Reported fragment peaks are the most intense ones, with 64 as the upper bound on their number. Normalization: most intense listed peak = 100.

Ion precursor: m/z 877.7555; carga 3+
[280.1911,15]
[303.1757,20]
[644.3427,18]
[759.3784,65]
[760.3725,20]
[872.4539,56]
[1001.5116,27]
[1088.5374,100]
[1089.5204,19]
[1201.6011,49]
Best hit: N[Deamidated]ANDGISVAQTTEGALSEIN[Deamidated]NNLQR (40%); else NAN[Deamidated]DGISVAQTTEGALSEIN[Deamidated]NNLQR (30%)
Identified fragments for the first candidate:
ion	m/z
y2	303.1757
y5	644.3427
y6	759.3784
y7	872.4539
y8	1001.5116
y9	1088.5374
y10	1201.6011

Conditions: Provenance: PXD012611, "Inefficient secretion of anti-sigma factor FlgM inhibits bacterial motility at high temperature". The material is from Escherichia coli. Experimental condition: run type: fraction series; material: cells; pool: peptides of all growth temperatures (37°C and 42°C); extract: high pH reversed-phase peptide fraction. For digestion, trypsin was used. Analysis was carried out on Q Exactive.